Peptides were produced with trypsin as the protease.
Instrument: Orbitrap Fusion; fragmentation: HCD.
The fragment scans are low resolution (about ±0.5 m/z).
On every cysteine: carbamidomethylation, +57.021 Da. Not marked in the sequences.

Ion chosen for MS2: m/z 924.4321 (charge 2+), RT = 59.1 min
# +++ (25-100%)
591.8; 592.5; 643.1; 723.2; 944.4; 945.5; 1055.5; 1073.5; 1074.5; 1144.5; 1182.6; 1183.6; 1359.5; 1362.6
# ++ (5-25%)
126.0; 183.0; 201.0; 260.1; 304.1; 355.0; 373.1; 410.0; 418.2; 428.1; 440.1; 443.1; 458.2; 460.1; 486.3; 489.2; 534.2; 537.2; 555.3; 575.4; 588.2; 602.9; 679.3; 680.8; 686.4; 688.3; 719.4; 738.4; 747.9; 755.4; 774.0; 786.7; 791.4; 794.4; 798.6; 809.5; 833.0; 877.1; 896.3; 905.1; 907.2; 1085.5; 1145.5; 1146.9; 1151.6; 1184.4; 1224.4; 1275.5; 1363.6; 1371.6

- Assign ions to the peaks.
  183.0 is b2-H2O; 201.0 is b2; 260.1 is y2; 355.0 is b4-H2O; 373.1 is b4; 458.2 is a5; 486.3 is b5; 537.2 is y10^2; 588.2 is y5; 719.4 is y6; 738.4 is y14^2; 944.4 is y9; 945.5 is y9 13C; 1055.5 is y10-H2O; 1073.5 is y10; 1144.5 is y11; 1145.5 is y11 13C; 1275.5 is y12; 1362.6 is y13; 1363.6 is y13 13C

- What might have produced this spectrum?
  EADGLSMAEPGAMAEQLK (0.99)